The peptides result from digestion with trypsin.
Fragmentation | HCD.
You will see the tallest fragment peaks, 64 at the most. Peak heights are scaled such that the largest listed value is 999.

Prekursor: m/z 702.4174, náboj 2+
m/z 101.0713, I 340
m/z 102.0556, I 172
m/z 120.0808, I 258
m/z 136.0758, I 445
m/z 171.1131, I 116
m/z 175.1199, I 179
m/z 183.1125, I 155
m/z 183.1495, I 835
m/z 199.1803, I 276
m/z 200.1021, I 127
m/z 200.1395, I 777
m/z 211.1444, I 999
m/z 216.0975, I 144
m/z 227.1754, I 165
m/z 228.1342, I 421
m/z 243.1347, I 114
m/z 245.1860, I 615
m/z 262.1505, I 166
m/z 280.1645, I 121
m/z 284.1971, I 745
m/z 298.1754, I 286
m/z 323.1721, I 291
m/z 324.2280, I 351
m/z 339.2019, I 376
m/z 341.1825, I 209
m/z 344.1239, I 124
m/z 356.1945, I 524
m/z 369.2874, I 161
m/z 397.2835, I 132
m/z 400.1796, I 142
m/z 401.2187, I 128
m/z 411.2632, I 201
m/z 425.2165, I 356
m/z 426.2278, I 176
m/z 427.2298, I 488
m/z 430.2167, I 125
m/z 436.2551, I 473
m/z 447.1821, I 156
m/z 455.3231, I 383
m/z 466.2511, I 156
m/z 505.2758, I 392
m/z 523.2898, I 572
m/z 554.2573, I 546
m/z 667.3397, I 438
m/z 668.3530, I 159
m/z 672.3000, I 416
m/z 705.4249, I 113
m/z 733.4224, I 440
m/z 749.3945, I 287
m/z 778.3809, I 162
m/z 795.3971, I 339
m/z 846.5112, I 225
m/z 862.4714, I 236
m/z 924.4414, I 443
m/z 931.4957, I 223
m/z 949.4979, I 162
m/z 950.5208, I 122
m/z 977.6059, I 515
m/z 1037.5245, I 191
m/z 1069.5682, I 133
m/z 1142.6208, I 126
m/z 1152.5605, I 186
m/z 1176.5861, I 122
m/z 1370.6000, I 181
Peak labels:
y2: 245.1860
y4: 455.3231
y10: 977.6059
b2: 228.1342
b3: 356.1945
b4: 427.2298
b8: 749.3945
b9: 862.4714
y2-H2O: 227.1754
b10-H2O: 931.4957
b12-NH3: 1142.6208
a2: 200.1395
int ISP-H2O: 280.1645
int ISP: 298.1754
int APPG: 323.1721
int PIL: 324.2280
int PGAI: 339.2019
int ISPI: 411.2632
int PPGAI: 436.2551
int PPGAIS: 523.2898
Imm-Q: 101.0713
Best hit: NIQAPPGAISPILL
Confidence: confident
Chemical formula: C65H110N16O18
Theoretical neutral mass: 1402.8184 Da
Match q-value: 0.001
Observed mass: 1402.820 Da